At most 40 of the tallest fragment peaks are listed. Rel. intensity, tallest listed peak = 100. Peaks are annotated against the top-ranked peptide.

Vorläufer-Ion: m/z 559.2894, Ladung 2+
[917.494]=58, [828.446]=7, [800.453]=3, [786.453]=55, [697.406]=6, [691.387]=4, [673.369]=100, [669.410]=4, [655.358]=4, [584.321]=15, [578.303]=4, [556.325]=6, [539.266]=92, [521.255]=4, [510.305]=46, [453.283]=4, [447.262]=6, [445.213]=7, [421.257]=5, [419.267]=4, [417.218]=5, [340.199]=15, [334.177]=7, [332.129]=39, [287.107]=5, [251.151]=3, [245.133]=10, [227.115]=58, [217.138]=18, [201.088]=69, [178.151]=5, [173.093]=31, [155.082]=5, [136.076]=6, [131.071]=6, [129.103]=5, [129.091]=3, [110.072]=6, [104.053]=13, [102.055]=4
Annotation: 227.115 is y2+, 340.199 is y3+, 453.283 is y4+, 510.305 is y5+, 673.369 is y6+, 786.453 is y7+, 917.494 is y8+, 201.088 is b2+, 332.129 is b3+, 445.213 is b4+, 173.093 is a2+, 417.218 is a4+, 217.138 is int ML-CO, 245.133 is int ML, 251.151 is int IH, 334.177 is int LYG, 421.257 is int GLIH, 447.262 is int LYGL, 102.055 is E immonium, 104.053 is M immonium, 110.072 is H immonium, 136.076 is Y immonium
Peptide: AEMLYGLIHA
Est. probability: 0.99
Precursor error: +0.4 ppm
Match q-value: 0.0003
Protein match: Casein kinase II subunit beta (CSNK2B, P67870)
Residues: 76-85
Neutral mass: 1116.564 Da

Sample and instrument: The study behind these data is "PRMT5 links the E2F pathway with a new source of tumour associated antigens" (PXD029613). In terms of species, the sample is from Homo sapiens. HLA class I complexes immunoprecipitated with W6/32 antibody, eluted with acetic acid, peptides separated on ProSwift RP-1S into two pooled fractions (even/odd), label-free, Orbitrap Fusion Lumos. Proteolytic digestion was not part of the sample preparation. The instrument was Orbitrap Fusion Lumos.